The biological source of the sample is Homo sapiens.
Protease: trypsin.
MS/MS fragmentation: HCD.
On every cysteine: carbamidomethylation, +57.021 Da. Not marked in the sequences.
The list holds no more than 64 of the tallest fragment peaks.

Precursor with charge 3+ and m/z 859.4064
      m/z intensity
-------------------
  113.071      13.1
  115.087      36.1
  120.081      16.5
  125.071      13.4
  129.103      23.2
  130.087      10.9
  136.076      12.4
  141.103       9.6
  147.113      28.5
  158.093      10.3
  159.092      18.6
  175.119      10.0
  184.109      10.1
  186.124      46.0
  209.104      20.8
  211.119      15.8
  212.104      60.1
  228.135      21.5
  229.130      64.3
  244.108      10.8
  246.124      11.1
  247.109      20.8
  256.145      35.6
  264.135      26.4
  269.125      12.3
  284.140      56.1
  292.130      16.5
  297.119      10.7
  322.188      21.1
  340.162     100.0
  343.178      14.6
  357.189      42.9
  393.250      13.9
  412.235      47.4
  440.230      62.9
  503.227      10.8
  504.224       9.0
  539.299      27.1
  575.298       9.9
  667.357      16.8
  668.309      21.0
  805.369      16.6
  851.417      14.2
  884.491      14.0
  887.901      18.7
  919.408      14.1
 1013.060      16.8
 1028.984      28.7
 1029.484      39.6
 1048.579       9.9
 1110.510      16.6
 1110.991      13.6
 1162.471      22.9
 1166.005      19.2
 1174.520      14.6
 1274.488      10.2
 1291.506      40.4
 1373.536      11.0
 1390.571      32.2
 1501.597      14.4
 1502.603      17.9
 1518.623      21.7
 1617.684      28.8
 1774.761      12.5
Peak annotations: 147.11: y1, 393.25: y3, 668.31: y5, 805.37: y6, 919.41: y7, 1028.98: y17^2+, 1110.51: y18^2+, 229.13: b2, 357.19: b3, 129.10: y1-H2O, 130.09: y1-NH3, 211.12: b2-H2O, 212.10: b2-NH3, 340.16: b3-NH3, 503.23: b4-NH3, 343.18: int(WGV), 440.23: int(PWGV), 504.22: int(YPWG), 539.30: int(PWGVV), 667.36: int(PWGVVQ), 120.08: immonium F, 136.08: immonium Y, 159.09: immonium W, 1029.48: y17^2+ 13C
Plausible peptides:
1. AR[+0.9840]QYPWGVVQVENENHCDFVK (prob. 0.90)
Elemental formula: C114H166N32O35S; Calculated mass: 2575.1914 Da; Intensity explained: 46%